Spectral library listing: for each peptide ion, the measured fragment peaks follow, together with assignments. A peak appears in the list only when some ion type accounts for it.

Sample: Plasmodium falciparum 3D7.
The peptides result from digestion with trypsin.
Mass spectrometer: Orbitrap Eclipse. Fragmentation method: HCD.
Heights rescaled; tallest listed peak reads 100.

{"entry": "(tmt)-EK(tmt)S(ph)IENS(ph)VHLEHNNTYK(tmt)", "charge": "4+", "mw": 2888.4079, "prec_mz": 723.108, "peaks": {"110.07": [100, "imm(H)"], "136.08": [6, "imm(Y)"], "230.17": [82, "tag ion"], "331.22": [5, "a1+"], "358.74": [5, "b2++"], "359.21": [11, "b1+"], "362.18": [7, "int. HLE-H2O"], "376.28": [55, "y1+"], "380.19": [4, "int. HLE"], "393.25": [19, "b3-H3PO4++"], "449.79": [6, "b4-H3PO4++"], "494.76": [4, "y6-NH3++"], "503.27": [13, "y6++"], "514.31": [10, "b5-H3PO4++"], "539.34": [30, "y2+"], "571.34": [11, "b6-H3PO4++"], "620.32": [5, "b6++"], "640.39": [23, "y3+"], "654.83": [8, "b7-H3PO4++"], "704.37": [12, "b8-H3PO4++"], "737.40": [4, "y4-NH3+"], "754.43": [27, "y4+"], "772.90": [6, "b9-H3PO4++"], "851.45": [9, "y5-NH3+"], "868.47": [32, "y5+"], "1005.53": [11, "y6+"], "1116.56": [4, "y7-H2O+"], "1134.57": [5, "y7+"], "1141.66": [4, "b6-H3PO4+"], "1247.65": [4, "y8+"]}}
P(correct): 0.99

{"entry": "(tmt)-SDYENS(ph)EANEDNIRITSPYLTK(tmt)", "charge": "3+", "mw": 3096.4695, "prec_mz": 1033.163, "peaks": {"136.08": [10, "imm(Y)"], "200.14": [3, "int. NI-CO"], "226.08": [2, "int. EN-H2O"], "228.13": [2, "int. NI"], "230.08": [3, "int. DN"], "230.17": [100, "tag ion"], "233.13": [6, "int. PY-CO"], "244.09": [4, "int. EN"], "261.12": [6, "int. PY"], "289.21": [8, "a1+"], "317.20": [12, "b1+"], "341.11": [2, "int. NED-H2O"], "348.16": [3, "int. SPY"], "359.12": [3, "int. NED"], "374.21": [3, "int. PYL"], "376.28": [38, "y1+"], "414.22": [4, "b2-H2O+"], "432.23": [61, "b2+"], "477.32": [23, "y2+"], "567.30": [7, "a3+"], "590.41": [13, "y3+"], "595.29": [13, "b3+"], "696.34": [8, "a4+"], "724.34": [21, "b4+"], "753.47": [4, "y4+"], "767.96": [10, "y11++"], "768.46": [13, "y11++ isotope"], "810.38": [3, "a5+"], "825.48": [3, "y12++"], "825.98": [3, "y12++ isotope"], "838.38": [13, "b5+"], "850.52": [17, "y5+"], "907.40": [9, "b6-H3PO4+"], "937.56": [7, "y6+"], "982.54": [2, "y15++"], "983.04": [3, "y15++ isotope"], "1000.50": [2, "prec-H3PO4+++"], "1036.44": [7, "b7-H3PO4+"], "1038.60": [7, "y7+"], "1107.48": [4, "b8-H3PO4+"], "1151.69": [4, "y8+"], "1221.52": [2, "b9-H3PO4+"], "1290.76": [3, "y9-NH3+"], "1350.56": [2, "b10-H3PO4+"], "1465.59": [4, "b11-H3PO4+"], "1466.59": [4, "b11-H3PO4+ isotope"]}}
P(correct): 0.99

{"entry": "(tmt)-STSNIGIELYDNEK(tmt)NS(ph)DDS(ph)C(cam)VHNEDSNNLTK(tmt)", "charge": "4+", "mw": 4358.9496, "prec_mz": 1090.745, "peaks": {"110.07": [55, "imm(H)"], "136.08": [8, "imm(Y)"], "143.12": [6, "int. IG-CO"], "171.11": [4, "int. IG"], "202.08": [4, "int. SN"], "215.14": [3, "int. LT"], "230.17": [100, "tag ion"], "237.13": [3, "int. VH"], "243.13": [3, "int. IE"], "244.09": [4, "int. NE"], "252.11": [14, "int. HN"], "289.21": [6, "a1+"], "300.16": [3, "int. GIE"], "317.20": [15, "b1+"], "344.21": [3, "y4-NH3++"], "359.12": [2, "int. DNE"], "363.14": [4, "int. HNE-H2O"], "376.28": [36, "y1+"], "381.15": [3, "int. HNE"], "390.26": [6, "a2+"], "418.25": [11, "b2+"], "459.31": [3, "y2-H2O+"], "477.29": [3, "a3+"], "477.32": [41, "y2+"], "487.27": [4, "b3-H2O+"], "487.31": [4, "int. EK(tmt)"], "496.18": [5, "int. HNED"], "505.28": [15, "b3+"], "590.41": [16, "y3+"], "591.33": [15, "a4+"], "601.31": [7, "b4-H2O+"], "601.35": [2, "int. NEK(tmt)"], "619.33": [68, "b4+"], "687.42": [3, "y4-NH3+"], "692.34": [2, "y10-NH3++"], "700.85": [3, "y10++"], "704.41": [16, "a5+"], "704.45": [10, "y4+"], "715.39": [3, "int. NEK(tmt)N"], "732.41": [25, "b5+"], "771.42": [2, "b6-H2O+"], "772.40": [2, "b6-NH3+"], "789.43": [61, "b6+"], "801.47": [3, "y5-NH3+"], "818.49": [7, "y5+"], "874.52": [9, "a7+"], "888.50": [3, "y6-NH3+"], "902.51": [22, "b7+"], "905.53": [19, "y6+"], "1002.54": [2, "y7-H2O+"], "1012.04": [3, "b14++"], "1012.54": [4, "b14++ isotope"], "1014.54": [2, "b8-NH3+"], "1020.55": [9, "y7+"], "1031.56": [31, "b8+"], "1069.06": [2, "b15++"], "1131.58": [4, "y8-H2O+"], "1144.64": [9, "b9+"], "1149.59": [7, "y8+"], "1161.09": [3, "b17-H3PO4++"], "1218.60": [3, "b18-H3PO4++"], "1246.61": [6, "y9-NH3+"], "1263.64": [12, "y9+"], "1307.71": [3, "b10+"], "1383.67": [2, "y10-NH3+"], "1400.70": [4, "y10+"], "1405.71": [2, "b11-NH3+"], "1422.73": [7, "b11+"]}}
P(correct): 0.99

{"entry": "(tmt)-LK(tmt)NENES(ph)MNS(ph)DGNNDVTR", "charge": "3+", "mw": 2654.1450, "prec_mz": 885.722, "peaks": {"112.09": [3, "imm(R-NH3)"], "158.09": [7, "y1-NH3+"], "175.12": [33, "y1+"], "201.12": [3, "int. VT"], "230.08": [4, "int. ND"], "230.17": [100, "tag ion"], "259.14": [11, "y2-NH3+"], "276.17": [10, "y2+"], "315.26": [13, "a1+"], "343.25": [15, "b1+"], "350.76": [6, "b2++"], "357.22": [4, "y3-H2O+"], "358.21": [3, "y3-NH3+"], "375.24": [44, "y3+"], "401.14": [3, "int. DGNN"], "407.78": [8, "b3++"], "472.30": [19, "b4++"], "473.24": [4, "y4-NH3+"], "490.26": [6, "y4+"], "529.32": [19, "b5++"], "587.28": [4, "y5-NH3+"], "593.85": [16, "b6++"], "604.30": [8, "y5+"], "628.36": [21, "b7-H3PO4++"], "693.88": [8, "b8-H3PO4++"], "700.51": [3, "b2+"], "701.32": [3, "y6-NH3+"], "718.35": [4, "y6+"], "750.90": [9, "b9-H3PO4++"], "757.36": [6, "y7-H2O+"], "758.34": [6, "y7-NH3+"], "775.37": [63, "y7+"], "814.56": [6, "b3+"], "890.40": [10, "y8+"], "915.60": [4, "a4+"], "943.60": [5, "b4+"], "959.42": [10, "y9-H3PO4+"], "1057.64": [6, "b5+"], "1073.46": [14, "y10-H3PO4+"], "1186.68": [4, "b6+"], "1204.50": [6, "y11-H3PO4+"], "1255.70": [3, "b7-H3PO4+"]}}
P(correct): 0.99